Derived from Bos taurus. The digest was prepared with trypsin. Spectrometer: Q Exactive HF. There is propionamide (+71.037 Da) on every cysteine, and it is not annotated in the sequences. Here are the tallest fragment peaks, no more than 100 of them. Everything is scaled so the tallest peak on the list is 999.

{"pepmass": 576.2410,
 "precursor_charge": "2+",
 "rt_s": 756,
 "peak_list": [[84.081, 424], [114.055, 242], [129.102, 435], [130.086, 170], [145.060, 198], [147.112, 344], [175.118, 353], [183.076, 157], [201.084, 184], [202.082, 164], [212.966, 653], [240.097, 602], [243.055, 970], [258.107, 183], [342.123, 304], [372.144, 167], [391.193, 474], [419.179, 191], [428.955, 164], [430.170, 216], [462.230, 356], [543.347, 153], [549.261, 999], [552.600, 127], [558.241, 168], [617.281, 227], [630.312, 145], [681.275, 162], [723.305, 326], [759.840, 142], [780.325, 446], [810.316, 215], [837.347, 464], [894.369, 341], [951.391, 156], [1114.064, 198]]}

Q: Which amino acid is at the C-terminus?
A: The residue is arginine (R).

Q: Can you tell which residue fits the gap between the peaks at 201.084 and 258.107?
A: The residue mass of glycine (G) is 57.021, which matches the gap of 57.023.

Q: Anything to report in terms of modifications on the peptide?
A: Yes, it has acetylation on the N-terminus.

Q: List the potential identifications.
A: [Acetyl]-ASGGGGCSASER - almost certain

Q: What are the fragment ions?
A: b_1 114.055, internal SG 145.060, y_1 175.118, b_2-H2O 183.076, b_2 201.084, internal SGG 202.082, b_3-H2O 240.097, b_3 258.107, y_3 391.193, y_8^2 419.179, y_4 462.230, y_5 549.261, y_6 723.305, y_7 780.325, y_8 837.347, y_9 894.369, y_10 951.391